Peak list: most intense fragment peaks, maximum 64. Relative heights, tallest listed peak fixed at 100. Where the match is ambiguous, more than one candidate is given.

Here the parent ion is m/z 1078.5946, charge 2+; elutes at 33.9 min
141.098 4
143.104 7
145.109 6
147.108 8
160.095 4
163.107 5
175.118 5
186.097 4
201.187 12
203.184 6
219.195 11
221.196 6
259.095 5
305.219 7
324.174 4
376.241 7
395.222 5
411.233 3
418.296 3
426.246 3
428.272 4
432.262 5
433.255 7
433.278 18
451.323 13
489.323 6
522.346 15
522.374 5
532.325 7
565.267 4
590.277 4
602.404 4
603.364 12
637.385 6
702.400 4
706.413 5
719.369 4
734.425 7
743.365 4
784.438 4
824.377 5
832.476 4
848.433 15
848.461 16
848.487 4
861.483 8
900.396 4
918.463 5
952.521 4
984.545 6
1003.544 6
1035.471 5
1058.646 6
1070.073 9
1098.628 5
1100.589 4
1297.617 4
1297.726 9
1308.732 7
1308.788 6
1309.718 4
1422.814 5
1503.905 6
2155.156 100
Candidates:
* [iTRAQ8plex]-QVAMNPINTVFDAK[iTRAQ8plex] (99%)
Calculated monoisotopic mass: 2155.1921 Da | Backbone bonds with an ion: 8 of 13 | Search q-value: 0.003 | From protein: Heat shock cognate 70 kDa protein (Ahy_A04g017187, A0A445DA98) | Observed mass: 2155.175 Da | Termini: one end was not made by the enzyme
Assignments:
b1	433.278
y1	451.323
y2	522.346
y3	637.385
b4	734.425
y4	784.438
b5	848.461
prec-17^2+	1070.073
y7	1098.628
y9	1308.732
y10	1422.814

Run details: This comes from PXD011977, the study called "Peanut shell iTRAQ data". Sample source (organism): Arachis hypogaea. Recorded for this sample: run type: fraction series; material: shell; extract: high-pH reversed-phase peptide fraction; itraq channels: mixed treatment conditions. The protease here was trypsin. Acquired on TripleTOF 5600.